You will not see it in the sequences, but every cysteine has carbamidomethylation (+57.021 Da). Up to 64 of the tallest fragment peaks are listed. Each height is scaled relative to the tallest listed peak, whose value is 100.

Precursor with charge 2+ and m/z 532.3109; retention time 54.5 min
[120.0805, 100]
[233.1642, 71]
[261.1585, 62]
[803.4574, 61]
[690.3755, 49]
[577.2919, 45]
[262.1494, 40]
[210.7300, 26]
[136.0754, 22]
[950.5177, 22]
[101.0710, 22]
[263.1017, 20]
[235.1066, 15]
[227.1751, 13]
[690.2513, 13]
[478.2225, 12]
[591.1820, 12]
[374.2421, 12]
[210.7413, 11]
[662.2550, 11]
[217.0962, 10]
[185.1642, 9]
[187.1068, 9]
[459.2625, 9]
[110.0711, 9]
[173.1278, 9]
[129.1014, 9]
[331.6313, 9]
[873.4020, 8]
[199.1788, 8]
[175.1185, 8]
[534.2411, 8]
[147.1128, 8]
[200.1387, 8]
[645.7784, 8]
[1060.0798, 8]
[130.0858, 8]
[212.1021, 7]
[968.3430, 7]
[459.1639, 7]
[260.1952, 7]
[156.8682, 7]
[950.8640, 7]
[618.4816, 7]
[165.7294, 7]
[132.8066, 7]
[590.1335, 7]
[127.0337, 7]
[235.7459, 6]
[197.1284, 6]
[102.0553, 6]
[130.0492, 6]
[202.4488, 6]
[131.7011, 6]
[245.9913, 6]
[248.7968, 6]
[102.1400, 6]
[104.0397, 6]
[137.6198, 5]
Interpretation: IFLLVTDSR 0.99
Modified residues: none
Error: -0.1 ppm
Intensity explained: 54%
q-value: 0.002
Protein: Apolipophorins-like (LOC116289154, A0A6P8H676)
Measured neutral mass: 1062.607 Da
Stretches of unproven order: T6-D7
Peak identities:
- 120.0805: imm F
- 175.1185: y1+
- 199.1788: LL-CO internal
- 227.1751: LL internal
- 233.1642: a2+
- 261.1585: b2+
- 262.1494: y2+
- 374.2421: b3+
- 478.2225: y4+
- 577.2919: y5+
- 690.3755: y6+
- 803.4574: y7+
- 950.5177: y8+

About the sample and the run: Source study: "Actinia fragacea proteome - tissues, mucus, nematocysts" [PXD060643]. Source species: Actinia fragacea. The sample: extract: SDT buffer protein extract, trypsin digest. Proteolysis was carried out with trypsin. Acquisition instrument: Q Exactive HF.